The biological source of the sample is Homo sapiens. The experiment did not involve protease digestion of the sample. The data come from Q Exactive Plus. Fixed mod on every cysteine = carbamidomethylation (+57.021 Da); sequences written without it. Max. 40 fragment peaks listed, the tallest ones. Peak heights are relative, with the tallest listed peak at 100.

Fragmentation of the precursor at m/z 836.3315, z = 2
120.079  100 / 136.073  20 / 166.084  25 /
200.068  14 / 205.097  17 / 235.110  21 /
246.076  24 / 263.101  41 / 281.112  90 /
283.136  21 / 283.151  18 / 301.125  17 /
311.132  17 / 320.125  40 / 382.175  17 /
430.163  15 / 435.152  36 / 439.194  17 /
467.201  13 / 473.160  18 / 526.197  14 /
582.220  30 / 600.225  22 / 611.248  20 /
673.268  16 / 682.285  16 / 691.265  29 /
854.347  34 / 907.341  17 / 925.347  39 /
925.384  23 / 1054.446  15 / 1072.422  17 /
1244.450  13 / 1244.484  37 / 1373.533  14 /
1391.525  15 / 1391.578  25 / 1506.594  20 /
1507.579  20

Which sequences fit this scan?
YFAGGDAGDAFDGFDF
Match confidence: secure, 99%

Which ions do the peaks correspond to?
| m/z | ion |
|---|---|
| 120.079 | imm. F |
| 136.073 | imm. Y |
| 166.084 | y1 |
| 205.097 | internal-GF |
| 263.101 | y2-H2O |
| 281.112 | y2 |
| 320.125 | internal-FDG |
| 382.175 | b3 |
| 435.152 | internal-DGFD |
| 439.194 | b4 |
| 467.201 | y4-H2O |
| 582.220 | y5-H2O |
| 600.225 | y5 |
| 611.248 | b6 |
| 682.285 | b7 |
| 854.347 | b9 |
| 907.341 | b10-H2O |
| 925.384 | b10 |
| 1054.446 | b11-H2O |
| 1072.422 | b11 |
| 1244.484 | b13 |
| 1373.533 | b14-H2O |
| 1391.578 | b14 |
| 1506.594 | b15 |

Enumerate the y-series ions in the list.
y1, y2 and y5.